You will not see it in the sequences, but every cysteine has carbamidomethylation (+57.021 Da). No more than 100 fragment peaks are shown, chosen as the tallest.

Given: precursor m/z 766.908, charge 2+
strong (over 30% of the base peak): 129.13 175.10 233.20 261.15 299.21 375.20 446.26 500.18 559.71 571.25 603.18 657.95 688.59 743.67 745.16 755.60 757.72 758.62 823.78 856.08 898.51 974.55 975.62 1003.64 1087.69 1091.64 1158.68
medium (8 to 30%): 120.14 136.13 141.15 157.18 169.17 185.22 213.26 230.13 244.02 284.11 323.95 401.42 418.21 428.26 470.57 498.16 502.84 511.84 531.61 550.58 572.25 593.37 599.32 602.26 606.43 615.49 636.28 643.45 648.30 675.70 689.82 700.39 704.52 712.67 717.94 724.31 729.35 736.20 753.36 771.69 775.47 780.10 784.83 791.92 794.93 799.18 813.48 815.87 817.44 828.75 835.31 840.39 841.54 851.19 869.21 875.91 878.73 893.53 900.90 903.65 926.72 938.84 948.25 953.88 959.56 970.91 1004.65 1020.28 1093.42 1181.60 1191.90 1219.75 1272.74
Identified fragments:
157.18 → y1-H2O
175.10 → y1
233.20 → a2
261.15 → b2
375.20 → b3
418.21 → a4
428.26 → b4-H2O
446.26 → b4
688.59 → y6
757.72 → precursor-H2O 2+
775.47 → y7
903.65 → y8
974.55 → y9
975.62 → y9 13C
1087.69 → y10
1158.68 → y11
1272.74 → y12
Likeliest peptide: FINALAQSGIEVDR (prob. 99%)
PTMs: none
Chemical formula: C67H109N19O22
Explained intensity: 25%
Bond coverage: 8 of 13
Neutral mass: 1531.801 Da
Order taken from the database: F1-I2, G9-D13

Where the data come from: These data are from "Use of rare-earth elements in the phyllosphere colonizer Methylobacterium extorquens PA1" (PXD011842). Derived from Methylorubrum extorquens PA1. Conditions of this sample: strain: PA1; material: bacterial cells; setting: in planta (Arabidopsis thaliana phyllosphere). The digestion used trypsin. Acquisition: HCD on Orbitrap Fusion. The fragment scans are low resolution (about ±0.5 m/z).